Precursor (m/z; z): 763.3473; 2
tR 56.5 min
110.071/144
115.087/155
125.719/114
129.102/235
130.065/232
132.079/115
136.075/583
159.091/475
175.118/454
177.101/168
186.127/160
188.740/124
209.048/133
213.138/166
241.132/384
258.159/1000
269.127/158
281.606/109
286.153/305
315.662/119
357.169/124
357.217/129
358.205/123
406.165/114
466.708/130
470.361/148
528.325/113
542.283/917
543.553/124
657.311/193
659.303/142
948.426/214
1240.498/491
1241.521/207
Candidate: WVYEQYDHMVR (very strong, 99%)
Formula: C70H96N18O19S; Precursor mass error: -1.3 ppm; Bond coverage: 5 of 10; Protein: Phosphoribosylformylglycinamidine synthase subunit PurL (purL, A0A0K2G9U4); Species: Nitrospira moscoviensis
Marked peaks: 110.071 imm H, 136.075 imm Y, 159.091 imm W, 175.118 y1, 258.159 a2, 286.153 b2, 542.283 y4, 657.311 y5, 948.426 y7

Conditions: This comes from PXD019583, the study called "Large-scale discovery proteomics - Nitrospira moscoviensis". The sample material stems from Nitrospira moscoviensis. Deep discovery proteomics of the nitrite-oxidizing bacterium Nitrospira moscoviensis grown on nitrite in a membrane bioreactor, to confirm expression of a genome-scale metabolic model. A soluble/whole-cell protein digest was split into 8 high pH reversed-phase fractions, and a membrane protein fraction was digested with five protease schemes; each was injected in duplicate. Sample conditions: run type: fraction series; strain: M-1; genome: NZ_CP011801.1; material: cells; medium: NOB mineral salts medium with nitrite; setting: membrane bioreactor, steady state; extract: soluble protein fraction, high pH reversed-phase fractionated; fraction: high pH fraction 4. Digestion enzyme: trypsin. Which instrument? Q Exactive.